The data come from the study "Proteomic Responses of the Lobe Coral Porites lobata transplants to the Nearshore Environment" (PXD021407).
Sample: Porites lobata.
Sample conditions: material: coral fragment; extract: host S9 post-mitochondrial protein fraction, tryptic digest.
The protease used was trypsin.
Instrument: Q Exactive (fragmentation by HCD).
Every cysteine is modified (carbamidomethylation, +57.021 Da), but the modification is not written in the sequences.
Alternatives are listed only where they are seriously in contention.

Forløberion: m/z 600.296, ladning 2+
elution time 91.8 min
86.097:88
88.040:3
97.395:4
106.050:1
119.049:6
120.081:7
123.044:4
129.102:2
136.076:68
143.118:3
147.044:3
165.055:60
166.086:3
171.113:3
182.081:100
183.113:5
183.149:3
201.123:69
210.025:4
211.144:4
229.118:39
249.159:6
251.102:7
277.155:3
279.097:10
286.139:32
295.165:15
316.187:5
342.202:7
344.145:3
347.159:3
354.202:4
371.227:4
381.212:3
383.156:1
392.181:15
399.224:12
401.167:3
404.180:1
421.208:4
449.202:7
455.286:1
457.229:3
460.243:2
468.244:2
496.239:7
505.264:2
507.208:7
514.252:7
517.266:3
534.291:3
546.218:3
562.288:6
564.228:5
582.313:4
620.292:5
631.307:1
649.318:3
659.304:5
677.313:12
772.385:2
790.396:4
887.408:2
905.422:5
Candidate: DLGLDYLDLY
Confidence: confident, 99%
Matched intensity: 76%; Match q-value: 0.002; Species: Porites lobata; Specificity: one end was not made by the enzyme
Annotated peaks:
86.097:88 (imm. L/I)
88.040:3 (a1)
97.395:4 (?)
106.050:1 (?)
119.049:6 (?)
120.081:7 (?)
123.044:4 (?)
129.102:2 (?)
136.076:68 (imm. Y)
143.118:3 (int LG-CO)
147.044:3 (?)
165.055:60 (?)
166.086:3 (?)
171.113:3 (int LG)
182.081:100 (y1)
183.113:5 (?)
183.149:3 (?)
201.123:69 (a2)
210.025:4 (?)
211.144:4 (?)
229.118:39 (b2)
249.159:6 (?)
251.102:7 (int DY-CO)
277.155:3 (y2-H2O)
279.097:10 (int DY)
286.139:32 (b3)
295.165:15 (y2)
316.187:5 (?)
342.202:7 (int LDL)
344.145:3 (?)
347.159:3 (?)
354.202:4 (?)
371.227:4 (a4)
381.212:3 (b4-H2O)
383.156:1 (?)
392.181:15 (y3-H2O)
399.224:12 (b4)
401.167:3 (?)
404.180:1 (?)
421.208:4 (?)
449.202:7 (int GLDY)
455.286:1 (?)
457.229:3 (?)
460.243:2 (?)
468.244:2 (?)
496.239:7 (b5-H2O)
505.264:2 (y4-H2O)
507.208:7 (int DYLD)
514.252:7 (b5)
517.266:3 (?)
534.291:3 (?)
546.218:3 (?)
562.288:6 (?)
564.228:5 (?)
582.313:4 (?)
620.292:5 (?)
631.307:1 (?)
649.318:3 (a6)
659.304:5 (b6-H2O)
677.313:12 (b6)
772.385:2 (b7-H2O)
790.396:4 (b7)
887.408:2 (b8-H2O)
905.422:5 (b8)